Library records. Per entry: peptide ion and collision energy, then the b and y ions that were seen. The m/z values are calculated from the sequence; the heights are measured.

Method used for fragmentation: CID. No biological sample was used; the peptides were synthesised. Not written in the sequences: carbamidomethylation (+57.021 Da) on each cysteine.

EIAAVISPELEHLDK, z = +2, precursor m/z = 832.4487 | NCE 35
1067.5367/100 y9
1180.6208/91 y10
980.5048/61 y8
484.2766/23 b5
1279.6892/22 y11
711.3854/19 y13(2+)
597.3607/12 b6
684.3926/10 b7
385.2082/7 b4
675.8668/7 y12(2+)
512.2827/6 y4
641.3253/5 y5
754.4094/5 y6
640.3483/4 y11(2+)
1350.7263/4 y12
1402.7577/4 b13
534.2720/3 y9(2+)
590.8140/3 y10(2+)
1152.6146/3 b11
1289.6736/3 b12
1421.7634/3 y13
1517.7845/3 b14
314.1711/2 b3
375.2238/2 y3
701.8824/2 b13(2+)
883.4520/2 y7
910.4880/2 b9
1023.5721/2 b10
262.1397/1 y2

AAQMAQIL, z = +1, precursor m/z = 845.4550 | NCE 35
714.3604/100 b7
601.2762/21 b6
473.2177/10 b5
402.1806/3 b4
444.2816/3 y4
703.3807/3 y6
575.3221/2 y5
373.2445/1 y3

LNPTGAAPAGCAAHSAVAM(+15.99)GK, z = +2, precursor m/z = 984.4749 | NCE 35
1343.6195/100 y14
870.9114/89 y19(2+)
1414.6566/18 y15
625.3304/12 b7
1546.7430/11 b17
1175.5295/9 y12
679.3444/7 y7
771.8612/7 y17(2+)
816.4033/7 y8
1289.6056/7 b14
672.3134/5 y14(2+)
887.4404/5 y9
1542.7152/5 y17
422.2068/4 y4
554.2933/4 b6
707.8319/4 y15(2+)
882.9114/4 b19(2+)
927.9329/4 y20(2+)
1118.5082/4 y11
1246.5667/4 y13
1447.6747/4 b16
1485.6937/4 y16
1617.7802/4 b18
793.4203/3 b9
911.4222/3 b20(2+)
958.4775/3 y10
1152.5466/3 b13
1376.6376/3 b15
351.1697/2 y3
521.2752/2 y5
592.3123/2 y6
743.3505/2 y16(2+)
850.4418/2 b10
1010.4724/2 b11
1081.5095/2 b12
722.3832/1 b8
822.3851/1 y18(2+)

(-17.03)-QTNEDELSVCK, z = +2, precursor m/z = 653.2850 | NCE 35
493.2439/100 y4
813.3261/74 b7
307.1435/43 y2
700.2421/40 b6
606.3279/33 y5
850.3975/30 y7
406.2119/25 y3
1159.4572/23 b10
456.1725/22 b4
900.3582/19 b8
571.1995/18 b5
547.2451/16 y9(2+)
735.3705/13 y6
999.4266/9 b9
979.4401/4 y8
327.1299/3 b3
368.1889/2 y6(2+)
425.7024/1 y7(2+)
490.2237/1 y8(2+)

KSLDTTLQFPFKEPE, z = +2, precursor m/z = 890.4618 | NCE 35
768.4089/100 b13(2+)
759.4247/45 b7
1034.5516/43 b9
1535.8104/30 b13
746.3719/29 y6
502.2508/23 y4
1336.6783/17 y11
1406.7678/17 b12
1278.6729/15 b11
444.2453/10 b4
816.9352/8 b14(2+)
649.3192/7 y5
703.8876/5 b12(2+)
1134.5830/5 y9
1651.8214/5 y14
826.4143/4 y14(2+)
1235.6306/4 y10
646.3406/3 b6
893.4404/3 y7
1021.4989/3 y8
1131.6045/3 b10
1451.7053/3 y12
374.1558/2 y3
545.2930/2 b5
1564.7893/2 y13

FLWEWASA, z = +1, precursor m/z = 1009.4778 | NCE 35
833.3981/100 b6
920.4301/51 b7
762.3610/33 b5
576.2817/15 b4
749.3253/7 y6
563.2460/3 y5
434.2034/2 y4
447.2391/2 b3

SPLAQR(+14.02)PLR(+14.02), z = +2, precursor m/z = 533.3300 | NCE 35
877.5254/100 b8
189.1346/94 y1
497.2718/90 b5
569.3882/77 y4
667.3886/64 b6
441.2876/60 y7(2+)
369.2133/58 b4
298.1761/57 b3
489.8140/49 y8(2+)
384.7456/29 y6(2+)
285.1977/23 y4(2+)
697.4468/20 y5
439.2664/19 b8(2+)
768.4839/18 y6
185.0921/16 b2
399.2714/15 y3
302.2187/13 y2
349.2270/10 y5(2+)
382.7243/9 b7(2+)
881.5679/6 y7
764.4413/4 b7
334.1979/2 b6(2+)